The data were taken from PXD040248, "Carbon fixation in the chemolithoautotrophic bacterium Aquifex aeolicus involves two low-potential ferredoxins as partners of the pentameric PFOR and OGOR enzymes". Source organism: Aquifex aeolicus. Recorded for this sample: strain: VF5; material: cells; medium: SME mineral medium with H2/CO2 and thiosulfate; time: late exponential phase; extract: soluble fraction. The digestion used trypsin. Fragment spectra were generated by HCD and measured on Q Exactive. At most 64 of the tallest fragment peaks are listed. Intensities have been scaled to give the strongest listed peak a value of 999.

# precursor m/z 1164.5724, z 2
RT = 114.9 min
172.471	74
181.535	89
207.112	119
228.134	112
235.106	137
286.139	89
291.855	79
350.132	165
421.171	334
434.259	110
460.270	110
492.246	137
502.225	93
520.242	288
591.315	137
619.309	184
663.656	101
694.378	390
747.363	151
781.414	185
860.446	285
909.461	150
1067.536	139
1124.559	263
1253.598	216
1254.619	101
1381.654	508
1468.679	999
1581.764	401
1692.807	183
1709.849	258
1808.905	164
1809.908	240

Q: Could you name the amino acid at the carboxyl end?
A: K (lysine).

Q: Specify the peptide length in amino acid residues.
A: Its length is 24 residues.

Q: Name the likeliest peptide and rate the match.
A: AYADVVQISGAEGGTGASPYSSIK (prob. 99%)

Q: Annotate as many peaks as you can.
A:
- y16, 1468.679
- y15, 1381.654
- y17, 1581.764
- y6, 694.378
- b4, 421.171
- b5, 520.242
- b8, 860.446
- y12, 1124.559
- y18, 1709.849
- y19 iso1, 1809.908
- y13, 1253.598
- y7, 781.414
- b6, 619.309
- y18-NH3, 1692.807
- internal-YAD, 350.132
- y19, 1808.905
- b7, 747.363
- y9, 909.461
- y11, 1067.536
- a6, 591.315
- b2, 235.106
- a5, 492.246
- a2, 207.112
- internal-VQ, 228.134
- y4, 434.259
- b5-H2O, 502.225
- internal-ADV, 286.139

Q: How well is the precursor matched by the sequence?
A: Computed m/z 1164.5713, giving +0.9 ppm error.

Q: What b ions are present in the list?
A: b2, b4, b5, b6, b7 and b8.